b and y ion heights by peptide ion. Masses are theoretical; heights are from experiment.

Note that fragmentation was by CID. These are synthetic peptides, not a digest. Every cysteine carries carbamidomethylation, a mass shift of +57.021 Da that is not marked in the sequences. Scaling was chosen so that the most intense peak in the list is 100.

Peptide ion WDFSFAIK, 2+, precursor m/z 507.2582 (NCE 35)
(147.113,2) = y1
(260.197,4) = y2
(283.171,1) = y5++
(302.114,29) = b2
(331.234,15) = y3
(356.705,1) = y6++
(414.219,1) = y7++
(449.182,6) = b3
(478.302,10) = y4
(536.214,3) = b4
(565.334,21) = y5
(683.282,7) = b5
(712.403,100) = y6
(754.320,2) = b6
(827.430,31) = y7
(867.404,11) = b7

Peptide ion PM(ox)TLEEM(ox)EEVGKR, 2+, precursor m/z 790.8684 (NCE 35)
(245.095,23) = b2
(303.214,9) = y2
(346.143,18) = b3
(359.198,6) = y6++
(360.235,58) = y3
(432.716,1) = y7++
(459.227,89) = b4
(459.304,89) = y4
(497.237,2) = y8++
(561.758,4) = y9++
(588.270,79) = b5
(588.346,79) = y5
(618.300,14) = y10++
(668.824,30) = y11++
(703.813,8) = b12++
(717.312,50) = b6
(717.389,50) = y6
(742.342,50) = y12++
(864.348,49) = b7
(864.424,49) = y7
(993.390,89) = b8
(993.467,89) = y8
(1122.433,100) = b9
(1122.510,100) = y9
(1221.501,24) = b10
(1235.594,36) = y10
(1278.523,5) = b11
(1336.641,50) = y11
(1406.618,20) = b12

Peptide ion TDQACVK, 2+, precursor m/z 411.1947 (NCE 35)
(147.113,9) = y1
(217.082,39) = b2
(246.181,4) = y2
(303.157,23) = y5++
(345.140,15) = b3
(360.671,13) = y6++
(416.178,3) = b4
(477.249,56) = y4
(605.308,100) = y5
(675.277,15) = b6
(720.334,6) = y6

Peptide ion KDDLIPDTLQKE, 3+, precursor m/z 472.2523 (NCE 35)
(148.060,3) = y1
(180.082,1) = b3++
(202.611,1) = y3++
(236.624,1) = b4++
(244.129,8) = b2
(259.153,2) = y4++
(276.155,3) = y2
(293.166,11) = b5++
(309.676,3) = y5++
(359.156,3) = b3
(367.190,1) = y6++
(399.206,3) = b7++
(404.214,9) = y3
(415.716,100) = y7++
(449.729,8) = b8++
(472.240,3) = b4
(472.258,3) = y8++
(506.271,8) = b9++
(517.298,4) = y4
(528.800,1) = y9++
(570.301,4) = b10++
(585.324,93) = b5
(586.314,27) = y10++
(618.346,3) = y5
(634.348,14) = b11++
(643.827,1) = y11++
(682.377,1) = b6
(733.373,2) = y6
(797.404,4) = b7
(830.425,14) = y7
(898.452,2) = b8
(943.509,1) = y8
(1011.536,1) = b9
(1139.594,1) = b10

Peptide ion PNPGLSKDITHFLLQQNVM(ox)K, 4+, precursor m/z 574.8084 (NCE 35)
(197.112,1) = y3++
(212.103,52) = b2
(254.133,1) = y4++
(294.148,13) = y2
(309.156,5) = b3
(318.163,4) = y5++
(347.698,1) = b7++
(366.177,4) = b4
(382.192,6) = y6++
(387.540,21) = b11+++
(393.217,11) = y3
(405.211,6) = b8++
(425.229,2) = y10+++
(436.563,69) = b12+++
(438.734,21) = y7++
(461.753,7) = b9++
(474.258,61) = b13+++
(479.261,13) = b5
(495.276,7) = y8++
(496.606,9) = y12+++
(507.260,40) = y4
(511.952,23) = b14+++
(512.277,41) = b10++
(554.638,100) = b15+++
(566.293,34) = b6
(568.810,7) = y9++
(580.807,17) = b11++
(597.325,22) = b16+++
(606.657,6) = y15+++
(635.318,77) = y5
(635.339,77) = b17+++
(637.340,15) = y10++
(644.352,4) = y16+++
(654.341,36) = b12++
(668.362,25) = b18+++
(687.864,6) = y11++
(710.883,56) = b13++
(717.374,13) = b19+++
(744.406,16) = y12++
(763.377,52) = y6
(767.425,46) = b14++
(801.919,34) = y13++
(809.415,3) = b8
(831.454,27) = b15++
(865.967,1) = y14++
(876.461,49) = y7
(895.483,10) = b16++
(909.483,1) = y15++
(922.499,2) = b9
(952.505,12) = b17++
(966.025,1) = y16++
(989.545,16) = y8
(994.535,3) = y17++
(1002.039,6) = b18++
(1023.547,1) = b10
(1075.557,1) = b19++
(1136.613,5) = y9
(1307.674,1) = b12
(1420.758,1) = b13

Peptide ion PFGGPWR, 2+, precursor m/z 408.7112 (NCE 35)
(175.119,1) = y1
(245.128,22) = b2
(258.140,1) = y4++
(286.651,1) = y5++
(302.150,4) = b3
(359.171,3) = b4
(360.185,2) = y6++
(361.198,1) = y2
(456.224,1) = b5
(458.251,5) = y3
(515.273,6) = y4
(572.294,100) = y5
(642.303,2) = b6
(719.362,24) = y6